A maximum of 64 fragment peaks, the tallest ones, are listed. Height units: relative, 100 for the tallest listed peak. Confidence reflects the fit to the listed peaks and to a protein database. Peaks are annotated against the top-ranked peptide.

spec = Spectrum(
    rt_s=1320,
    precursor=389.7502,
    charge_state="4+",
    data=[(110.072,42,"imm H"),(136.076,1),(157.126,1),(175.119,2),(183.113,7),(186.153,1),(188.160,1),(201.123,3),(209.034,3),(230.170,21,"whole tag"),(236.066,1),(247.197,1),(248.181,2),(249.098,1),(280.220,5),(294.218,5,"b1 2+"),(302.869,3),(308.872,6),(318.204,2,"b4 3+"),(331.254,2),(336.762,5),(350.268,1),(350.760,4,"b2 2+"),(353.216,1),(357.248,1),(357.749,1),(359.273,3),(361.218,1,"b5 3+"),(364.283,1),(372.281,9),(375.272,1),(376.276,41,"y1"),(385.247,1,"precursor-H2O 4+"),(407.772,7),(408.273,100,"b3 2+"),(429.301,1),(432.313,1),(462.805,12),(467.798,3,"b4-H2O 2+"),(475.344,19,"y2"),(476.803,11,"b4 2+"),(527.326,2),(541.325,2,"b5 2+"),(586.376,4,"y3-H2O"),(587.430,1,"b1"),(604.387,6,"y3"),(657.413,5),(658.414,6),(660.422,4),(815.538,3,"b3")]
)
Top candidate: [+229.1629]-K[+229.1629]LDHEVK[+229.1629]
Certainty: firm
Molecular formula: C62[13C]12H125N14[15N]3O18
Calculated mass: 1554.9702 Da
Precursor error: +1.0 ppm
Bonds covered: 6 of 6
Protein: Biogenesis of lysosome-related organelles complex 1 subunit 1 (BLOC1S1, P78537)
Protein positions: 83-89
Organism: Homo sapiens
Measured neutral mass: 1554.972 Da

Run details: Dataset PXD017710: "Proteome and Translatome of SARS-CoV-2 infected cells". Material from Homo sapiens was analysed. The sample: run type: fraction series; material: cells; fraction: 5. Digestion of the proteins employed trypsin. Run on Q Exactive HF, fragmented with HCD.